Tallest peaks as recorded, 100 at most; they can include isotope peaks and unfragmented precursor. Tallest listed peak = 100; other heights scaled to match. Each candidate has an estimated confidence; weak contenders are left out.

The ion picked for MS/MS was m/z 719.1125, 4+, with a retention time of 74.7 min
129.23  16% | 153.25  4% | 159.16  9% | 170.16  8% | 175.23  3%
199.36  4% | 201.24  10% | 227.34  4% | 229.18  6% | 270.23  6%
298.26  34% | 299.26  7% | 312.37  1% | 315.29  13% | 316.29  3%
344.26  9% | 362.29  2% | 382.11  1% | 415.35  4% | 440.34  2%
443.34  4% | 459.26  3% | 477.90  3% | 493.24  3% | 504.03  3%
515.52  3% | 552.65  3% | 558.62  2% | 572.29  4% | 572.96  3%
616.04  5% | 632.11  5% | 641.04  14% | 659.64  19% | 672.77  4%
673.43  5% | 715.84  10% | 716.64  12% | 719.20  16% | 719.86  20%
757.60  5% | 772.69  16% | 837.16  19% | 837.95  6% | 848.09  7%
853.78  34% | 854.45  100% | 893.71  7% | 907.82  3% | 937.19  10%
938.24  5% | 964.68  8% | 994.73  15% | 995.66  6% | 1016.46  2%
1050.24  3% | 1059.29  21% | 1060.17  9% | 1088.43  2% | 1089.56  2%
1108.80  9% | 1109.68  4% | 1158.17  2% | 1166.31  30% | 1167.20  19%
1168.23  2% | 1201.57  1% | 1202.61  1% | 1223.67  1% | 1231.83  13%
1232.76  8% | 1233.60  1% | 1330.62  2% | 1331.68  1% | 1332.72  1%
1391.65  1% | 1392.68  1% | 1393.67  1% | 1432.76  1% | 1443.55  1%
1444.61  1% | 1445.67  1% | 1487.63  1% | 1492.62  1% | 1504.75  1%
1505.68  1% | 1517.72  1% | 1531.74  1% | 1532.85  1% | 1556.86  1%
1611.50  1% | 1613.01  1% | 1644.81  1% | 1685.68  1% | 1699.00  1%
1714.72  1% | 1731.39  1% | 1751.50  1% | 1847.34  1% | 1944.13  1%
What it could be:
1. WKPMDVEDSLELLSSHYTNPTVRR - 99%
Chemical formula: C126H197N35O40S
Calculated monoisotopic mass: 2872.4178 Da
Bonds covered: 16 of 23
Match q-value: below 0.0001
Species: Mus musculus
Order taken from the database: W1-K2, Y17-R23
Identified fragments: 175.23: y1, 504.03: y8++, 572.29: y9++, 616.04: y10++, 659.64: y11++, 715.84: y12++, 477.90: y12+++, 772.69: y13++, 837.16: y14++, 558.62: y14+++, 893.71: y15++, 937.19: y16++, 994.73: y17++, 1059.29: y18++, 1108.80: y19++, 1166.31: y20++, 1231.83: y21++, 853.78: y22+++, 315.29: b2, 757.60: b6, 1050.24: y18-H2O++, 298.26: b2-NH3, 159.16: W immonium

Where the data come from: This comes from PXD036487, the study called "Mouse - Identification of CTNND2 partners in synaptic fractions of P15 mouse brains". The sample originates from Mus musculus. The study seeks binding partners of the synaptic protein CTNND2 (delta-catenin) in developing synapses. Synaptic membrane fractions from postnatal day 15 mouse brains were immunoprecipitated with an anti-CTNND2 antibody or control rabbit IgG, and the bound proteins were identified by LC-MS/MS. Recorded for this sample: strain: Swiss; material: brain synaptic membrane fraction; time: postnatal day 15. Peptides were generated by digestion with trypsin. Acquisition: HCD on Orbitrap Fusion. Low-resolution MS/MS; allow 0.5 m/z on fragment masses.